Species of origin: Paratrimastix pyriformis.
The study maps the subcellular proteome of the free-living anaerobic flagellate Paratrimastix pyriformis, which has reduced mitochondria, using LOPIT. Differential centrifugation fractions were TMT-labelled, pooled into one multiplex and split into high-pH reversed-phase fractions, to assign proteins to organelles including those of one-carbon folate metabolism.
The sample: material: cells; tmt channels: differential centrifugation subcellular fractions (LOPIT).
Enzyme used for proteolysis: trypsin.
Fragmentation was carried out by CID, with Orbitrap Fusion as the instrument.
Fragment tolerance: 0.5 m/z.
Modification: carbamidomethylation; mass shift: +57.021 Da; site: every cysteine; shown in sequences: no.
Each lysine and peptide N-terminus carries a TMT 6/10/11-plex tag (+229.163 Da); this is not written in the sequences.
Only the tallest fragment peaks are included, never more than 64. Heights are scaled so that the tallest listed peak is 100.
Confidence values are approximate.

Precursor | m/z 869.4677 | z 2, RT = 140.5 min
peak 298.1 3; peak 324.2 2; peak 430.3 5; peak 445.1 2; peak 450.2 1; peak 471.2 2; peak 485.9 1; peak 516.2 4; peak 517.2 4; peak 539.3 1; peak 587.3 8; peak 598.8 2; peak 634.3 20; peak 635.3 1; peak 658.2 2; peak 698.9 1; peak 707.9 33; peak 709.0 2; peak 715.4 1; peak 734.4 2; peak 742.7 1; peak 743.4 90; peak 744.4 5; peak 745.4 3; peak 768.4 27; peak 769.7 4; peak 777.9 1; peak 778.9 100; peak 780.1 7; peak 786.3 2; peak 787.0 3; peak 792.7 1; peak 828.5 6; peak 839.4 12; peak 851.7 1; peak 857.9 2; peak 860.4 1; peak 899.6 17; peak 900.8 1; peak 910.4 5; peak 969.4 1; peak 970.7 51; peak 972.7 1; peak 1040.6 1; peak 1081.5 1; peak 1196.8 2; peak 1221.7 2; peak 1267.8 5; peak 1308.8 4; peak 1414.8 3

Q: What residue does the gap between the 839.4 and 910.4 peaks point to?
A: Gap: 71.0 | Match: alanine (A) | Residue mass: 71.0

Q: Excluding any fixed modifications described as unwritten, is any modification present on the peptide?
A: Nope.

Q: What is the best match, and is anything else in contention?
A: TVSPTLAAPEAFAAY
ID confidence: confident, 99%

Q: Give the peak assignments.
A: y3 324.2, y4 471.2, y7 768.4, y8 839.4, y9 910.4, y12 1221.7, y13 1308.8, b2 430.3, b5 715.4, b6 828.5, b7 899.6, b8 970.7, b10 1196.8, b11 1267.8, b12 1414.8

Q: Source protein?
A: Pre-mRNA-processing factor 19 (PAPYR_1961, A0ABQ8UQH0), residues 146 to 160.